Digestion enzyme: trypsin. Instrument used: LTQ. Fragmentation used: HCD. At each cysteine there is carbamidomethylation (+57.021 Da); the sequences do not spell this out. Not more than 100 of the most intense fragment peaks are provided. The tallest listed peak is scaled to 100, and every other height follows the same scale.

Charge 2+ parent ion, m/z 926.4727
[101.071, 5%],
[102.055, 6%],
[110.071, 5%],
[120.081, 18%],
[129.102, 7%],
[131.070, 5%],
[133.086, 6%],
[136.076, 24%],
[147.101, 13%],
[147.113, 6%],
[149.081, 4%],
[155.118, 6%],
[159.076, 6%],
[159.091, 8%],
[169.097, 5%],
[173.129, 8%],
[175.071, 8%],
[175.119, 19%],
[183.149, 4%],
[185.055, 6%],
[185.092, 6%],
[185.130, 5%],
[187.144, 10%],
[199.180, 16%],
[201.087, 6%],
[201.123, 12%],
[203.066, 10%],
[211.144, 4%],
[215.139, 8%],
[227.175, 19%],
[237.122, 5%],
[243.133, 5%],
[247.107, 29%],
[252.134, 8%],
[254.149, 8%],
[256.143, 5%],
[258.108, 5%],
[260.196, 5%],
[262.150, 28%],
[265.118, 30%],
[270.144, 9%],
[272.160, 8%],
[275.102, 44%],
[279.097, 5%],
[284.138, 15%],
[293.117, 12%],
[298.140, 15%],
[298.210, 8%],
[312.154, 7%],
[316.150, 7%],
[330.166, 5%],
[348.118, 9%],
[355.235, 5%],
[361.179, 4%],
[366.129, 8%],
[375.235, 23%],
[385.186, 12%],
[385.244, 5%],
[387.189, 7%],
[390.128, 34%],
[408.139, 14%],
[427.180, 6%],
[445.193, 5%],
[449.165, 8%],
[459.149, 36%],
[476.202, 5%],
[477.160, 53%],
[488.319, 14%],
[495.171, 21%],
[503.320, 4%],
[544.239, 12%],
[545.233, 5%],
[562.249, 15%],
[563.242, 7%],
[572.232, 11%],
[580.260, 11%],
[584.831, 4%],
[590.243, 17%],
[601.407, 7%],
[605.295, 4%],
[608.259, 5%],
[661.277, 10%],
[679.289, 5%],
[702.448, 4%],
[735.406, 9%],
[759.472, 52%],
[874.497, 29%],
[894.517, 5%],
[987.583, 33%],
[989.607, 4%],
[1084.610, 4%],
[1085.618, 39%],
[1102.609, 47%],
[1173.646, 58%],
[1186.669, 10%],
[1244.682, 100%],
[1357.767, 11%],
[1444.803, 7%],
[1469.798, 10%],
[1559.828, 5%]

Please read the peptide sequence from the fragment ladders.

The neutral mass calculated from the precursor m/z 926.4727 and charge 2+ is 1850.931 Da.

We read the y series from the C-terminus, starting from water plus a proton (19.018):
y1 175.119: +156.101 = R
y2 262.150: +87.031 = S
y3 375.235: +113.085 = L/I
y4 488.319: +113.084 = L/I
y5 601.407: +113.088 = L/I
y6 702.448: +101.041 = T
y7 759.472: +57.024 = G
y8 874.497: +115.025 = D
y9 987.583: +113.086 = L/I
y10 1102.609: +115.026 = D
y11 1173.646: +71.037 = A
y12 1244.682: +71.036 = A
y13 1357.767: +113.085 = L/I
y14 1444.803: +87.036 = S
y15 1559.828: +115.025 = D
What remains between the final y ion and the whole peptide (MH+)? 292.11 = a gap that could be E + Y

b ladder from the N-terminus, baseline proton = 1.007:
b? 408.139: +407.132 = a stretch that the mass alone does not identify
b? 495.171: +87.032 = S
b? 608.259: +113.088 = L/I
b? 679.289: +71.030 = A

Together the steps give [gap 292.11]DSLAADLDGTLLLSR, with each open stretch written as its mass. Mass does not tell L from I, so L stands for either.

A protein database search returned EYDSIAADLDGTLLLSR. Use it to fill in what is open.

EY accounts for the 292.11 gap (calc. 292.106).
Peptide mass: 1850.926 Da (calculated).

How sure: 0.99
Annotated peaks:
102.055,a1
136.076,Imm-Y
159.076,int. GT
173.129,int. SI-CO
175.071,int. DS-CO
175.119,y1
185.055,int. DS-H2O
185.130,int. IA
187.144,int. TL-CO
199.180,int. LL-CO
201.123,int. SI
203.066,int. DS
215.139,int. TL
227.175,int. LL
254.149,int. SIA-H2O
258.108,int. AAD
262.150,y2
265.118,a2
272.160,int. SIA
275.102,b2-H2O
279.097,int. YD
298.140,int. DSI-H2O
316.150,int. DSI
348.118,int. YDS-H2O
366.129,int. YDS
375.235,y3
385.244,int. GTLL
387.189,int. DSIA
390.128,b3-H2O
408.139,b3
477.160,b4-H2O
488.319,y4
495.171,b4
580.260,a5
590.243,b5-H2O
601.407,y5
608.259,b5
661.277,b6-H2O
679.289,b6
702.448,y6
759.472,y7
874.497,y8
987.583,y9
1102.609,y10
1173.646,y11
1244.682,y12
1357.767,y13
1444.803,y14
1559.828,y15